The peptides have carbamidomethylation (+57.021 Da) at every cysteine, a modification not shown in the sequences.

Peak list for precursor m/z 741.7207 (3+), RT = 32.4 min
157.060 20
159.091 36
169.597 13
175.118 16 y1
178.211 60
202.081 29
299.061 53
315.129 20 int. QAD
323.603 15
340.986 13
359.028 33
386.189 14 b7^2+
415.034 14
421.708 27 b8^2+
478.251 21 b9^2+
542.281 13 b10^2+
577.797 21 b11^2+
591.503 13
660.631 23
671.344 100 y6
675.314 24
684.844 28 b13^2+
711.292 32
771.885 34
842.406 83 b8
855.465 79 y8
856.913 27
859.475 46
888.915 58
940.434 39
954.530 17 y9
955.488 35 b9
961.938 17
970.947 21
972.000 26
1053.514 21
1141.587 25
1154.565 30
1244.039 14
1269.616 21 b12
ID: RSEQAQAALQADVIAPAEAQR
Confidence: 0.90
PTMs: none; Matched intensity: 40%; Bonds covered: 9 of 20; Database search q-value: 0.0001; Protein match: Spfh domain/band 7 family protein, putative (MSMEG_1517, A0QSL1); Protein's organism: Mycolicibacterium smegmatis; Observed mass: 2222.140 Da; Order not fixed by the main ion series: R1-A7, I14-A15, P16-Q20

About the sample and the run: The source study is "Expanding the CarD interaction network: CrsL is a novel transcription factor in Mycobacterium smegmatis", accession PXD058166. Sample from Mycolicibacterium smegmatis. The protein sample was treated with trypsin for digestion. Acquired on Orbitrap Fusion Lumos with HCD.